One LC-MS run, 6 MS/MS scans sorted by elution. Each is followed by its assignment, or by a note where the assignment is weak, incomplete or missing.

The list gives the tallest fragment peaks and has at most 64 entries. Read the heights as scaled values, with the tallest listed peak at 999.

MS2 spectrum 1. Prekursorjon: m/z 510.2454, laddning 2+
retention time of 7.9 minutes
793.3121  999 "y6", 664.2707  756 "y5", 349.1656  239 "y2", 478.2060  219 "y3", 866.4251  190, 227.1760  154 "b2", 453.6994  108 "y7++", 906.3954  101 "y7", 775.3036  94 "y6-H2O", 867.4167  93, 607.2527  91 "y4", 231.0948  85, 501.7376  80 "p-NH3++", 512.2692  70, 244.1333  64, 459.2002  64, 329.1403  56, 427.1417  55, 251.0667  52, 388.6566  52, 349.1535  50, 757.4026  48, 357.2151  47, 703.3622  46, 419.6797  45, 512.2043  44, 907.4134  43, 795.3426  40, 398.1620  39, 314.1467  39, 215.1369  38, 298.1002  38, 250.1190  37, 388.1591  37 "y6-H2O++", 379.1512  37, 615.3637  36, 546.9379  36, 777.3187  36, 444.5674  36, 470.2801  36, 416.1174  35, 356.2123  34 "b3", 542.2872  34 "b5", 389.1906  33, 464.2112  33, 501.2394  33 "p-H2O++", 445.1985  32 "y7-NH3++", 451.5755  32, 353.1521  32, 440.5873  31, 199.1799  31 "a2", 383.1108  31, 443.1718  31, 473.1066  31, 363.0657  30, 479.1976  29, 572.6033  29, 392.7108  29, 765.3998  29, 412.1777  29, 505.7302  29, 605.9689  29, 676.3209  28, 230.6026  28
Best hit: LLEGEEC[Carbamidomethyl]R[Methyl] [50%]; alternatively LLEGEE[Methyl]C[Carbamidomethyl]R [35%]
Positional isomers that this scan does not fully resolve.

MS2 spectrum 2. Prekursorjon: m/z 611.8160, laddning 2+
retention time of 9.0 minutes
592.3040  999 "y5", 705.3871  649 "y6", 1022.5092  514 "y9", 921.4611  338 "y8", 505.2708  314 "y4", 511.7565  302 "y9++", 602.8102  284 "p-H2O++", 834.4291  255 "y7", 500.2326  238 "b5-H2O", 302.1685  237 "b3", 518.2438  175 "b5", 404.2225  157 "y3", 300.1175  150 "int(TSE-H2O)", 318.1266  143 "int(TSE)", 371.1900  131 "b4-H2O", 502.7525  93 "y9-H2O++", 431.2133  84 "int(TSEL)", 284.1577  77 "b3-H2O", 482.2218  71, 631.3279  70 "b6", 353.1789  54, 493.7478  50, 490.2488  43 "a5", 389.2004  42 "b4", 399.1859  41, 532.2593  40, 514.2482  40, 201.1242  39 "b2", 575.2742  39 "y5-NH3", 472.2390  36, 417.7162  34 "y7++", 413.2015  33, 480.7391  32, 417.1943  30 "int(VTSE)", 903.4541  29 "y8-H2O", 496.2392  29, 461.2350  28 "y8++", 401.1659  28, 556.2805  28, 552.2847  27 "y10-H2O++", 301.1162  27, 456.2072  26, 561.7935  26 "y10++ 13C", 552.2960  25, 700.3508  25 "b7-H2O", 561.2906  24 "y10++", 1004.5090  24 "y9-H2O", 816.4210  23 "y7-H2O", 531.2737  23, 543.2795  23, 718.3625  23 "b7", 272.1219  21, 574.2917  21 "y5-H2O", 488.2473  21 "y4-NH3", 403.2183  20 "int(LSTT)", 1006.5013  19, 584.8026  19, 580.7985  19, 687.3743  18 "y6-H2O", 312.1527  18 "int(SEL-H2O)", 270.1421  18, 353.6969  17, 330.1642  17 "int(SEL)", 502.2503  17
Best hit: TVTSELSTTQR [99%]
Calculated mass: 1221.6201 Da | Share of listed intensity explained: 89% | Termini: one end was not made by the enzyme

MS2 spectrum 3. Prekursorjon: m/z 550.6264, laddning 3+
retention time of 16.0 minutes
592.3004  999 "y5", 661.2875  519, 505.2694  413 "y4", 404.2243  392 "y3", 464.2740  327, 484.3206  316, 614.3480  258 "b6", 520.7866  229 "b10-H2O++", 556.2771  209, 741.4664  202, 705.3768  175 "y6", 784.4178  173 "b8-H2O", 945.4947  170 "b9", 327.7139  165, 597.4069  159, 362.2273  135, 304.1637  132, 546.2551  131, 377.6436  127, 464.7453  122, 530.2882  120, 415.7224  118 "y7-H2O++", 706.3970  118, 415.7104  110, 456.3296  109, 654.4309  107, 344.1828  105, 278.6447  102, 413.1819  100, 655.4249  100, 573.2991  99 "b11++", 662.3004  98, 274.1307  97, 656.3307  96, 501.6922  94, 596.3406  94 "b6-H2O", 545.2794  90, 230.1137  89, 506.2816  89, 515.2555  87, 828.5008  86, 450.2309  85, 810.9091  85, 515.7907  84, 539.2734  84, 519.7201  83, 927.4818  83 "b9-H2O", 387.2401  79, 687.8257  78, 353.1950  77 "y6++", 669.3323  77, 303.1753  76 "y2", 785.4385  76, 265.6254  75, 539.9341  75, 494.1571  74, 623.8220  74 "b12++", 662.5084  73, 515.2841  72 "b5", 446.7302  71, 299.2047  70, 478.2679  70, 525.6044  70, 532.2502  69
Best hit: GKDITVTSE[Methyl]LSTTQR [90%]
Calculated mass: 1648.8632 Da | Share of listed intensity explained: 38%

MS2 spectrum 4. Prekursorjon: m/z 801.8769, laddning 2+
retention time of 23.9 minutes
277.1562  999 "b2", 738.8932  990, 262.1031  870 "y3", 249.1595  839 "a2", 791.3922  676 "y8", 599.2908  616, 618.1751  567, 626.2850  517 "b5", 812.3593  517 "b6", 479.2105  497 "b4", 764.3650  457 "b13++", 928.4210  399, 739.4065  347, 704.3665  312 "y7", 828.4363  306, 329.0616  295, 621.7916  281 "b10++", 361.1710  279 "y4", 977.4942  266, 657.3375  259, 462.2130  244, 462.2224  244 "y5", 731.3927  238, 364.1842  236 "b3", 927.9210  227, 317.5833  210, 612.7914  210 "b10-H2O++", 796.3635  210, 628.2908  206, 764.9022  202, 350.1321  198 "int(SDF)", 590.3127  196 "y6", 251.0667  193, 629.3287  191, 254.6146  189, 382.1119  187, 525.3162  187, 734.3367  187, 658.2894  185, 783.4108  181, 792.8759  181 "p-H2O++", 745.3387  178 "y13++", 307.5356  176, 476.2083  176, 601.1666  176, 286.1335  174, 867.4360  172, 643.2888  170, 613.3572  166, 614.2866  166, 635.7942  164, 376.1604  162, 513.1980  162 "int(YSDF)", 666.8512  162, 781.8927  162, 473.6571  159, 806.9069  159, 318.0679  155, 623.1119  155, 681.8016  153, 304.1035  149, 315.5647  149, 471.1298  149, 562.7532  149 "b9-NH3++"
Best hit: IYSDFWSNKTVGEG [99%]
Calculated mass: 1601.7362 Da | Share of listed intensity explained: 44% | Termini: one end was not made by the enzyme

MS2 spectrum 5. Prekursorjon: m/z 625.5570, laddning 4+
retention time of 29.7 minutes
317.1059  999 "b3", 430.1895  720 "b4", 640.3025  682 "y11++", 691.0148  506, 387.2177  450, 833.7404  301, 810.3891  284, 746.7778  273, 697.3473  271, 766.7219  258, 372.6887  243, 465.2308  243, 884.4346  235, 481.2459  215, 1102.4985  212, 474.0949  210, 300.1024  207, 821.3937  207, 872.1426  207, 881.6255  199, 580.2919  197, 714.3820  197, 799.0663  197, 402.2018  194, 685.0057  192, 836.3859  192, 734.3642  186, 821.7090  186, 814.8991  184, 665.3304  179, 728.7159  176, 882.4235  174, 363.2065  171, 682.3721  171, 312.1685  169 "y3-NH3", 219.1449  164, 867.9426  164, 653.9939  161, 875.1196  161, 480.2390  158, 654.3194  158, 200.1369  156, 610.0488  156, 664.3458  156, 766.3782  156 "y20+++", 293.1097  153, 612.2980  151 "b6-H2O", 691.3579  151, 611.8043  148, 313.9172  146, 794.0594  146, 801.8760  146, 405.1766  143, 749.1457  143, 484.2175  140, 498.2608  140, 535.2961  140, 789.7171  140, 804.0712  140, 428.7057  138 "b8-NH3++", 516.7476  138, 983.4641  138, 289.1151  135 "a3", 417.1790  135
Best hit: DSNLISDKYALGFRFPC[Carbamidomethyl]D[Methyl]GPGR [20%]; alternatively DSNLISDKYALGFR[Methyl]FPC[Carbamidomethyl]DGPGR [15%]
Positional isomers that this scan does not fully resolve.

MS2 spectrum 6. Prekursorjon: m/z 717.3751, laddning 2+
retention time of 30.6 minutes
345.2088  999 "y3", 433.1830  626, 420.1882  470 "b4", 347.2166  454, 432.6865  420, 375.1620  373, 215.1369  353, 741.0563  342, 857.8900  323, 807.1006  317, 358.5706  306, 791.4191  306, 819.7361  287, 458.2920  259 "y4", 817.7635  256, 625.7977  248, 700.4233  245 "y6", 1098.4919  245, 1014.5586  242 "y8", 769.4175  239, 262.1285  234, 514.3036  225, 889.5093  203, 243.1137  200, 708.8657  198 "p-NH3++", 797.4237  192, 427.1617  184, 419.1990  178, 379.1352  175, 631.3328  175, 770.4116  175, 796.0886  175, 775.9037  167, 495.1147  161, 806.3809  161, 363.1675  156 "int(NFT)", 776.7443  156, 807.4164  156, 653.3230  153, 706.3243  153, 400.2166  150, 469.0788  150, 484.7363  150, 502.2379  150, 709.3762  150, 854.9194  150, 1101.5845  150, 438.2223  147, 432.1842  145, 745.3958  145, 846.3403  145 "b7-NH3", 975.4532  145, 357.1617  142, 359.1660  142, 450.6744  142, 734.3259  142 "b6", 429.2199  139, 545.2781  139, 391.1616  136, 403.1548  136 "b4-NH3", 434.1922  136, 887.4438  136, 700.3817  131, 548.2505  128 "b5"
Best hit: GNFTQWELLPTK [40%]

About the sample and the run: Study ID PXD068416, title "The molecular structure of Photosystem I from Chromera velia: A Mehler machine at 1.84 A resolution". organism=Chromera velia. Sample conditions: extract: in-gel tryptic digest. The enzyme used for digestion was trypsin. Data acquired on timsTOF SCP.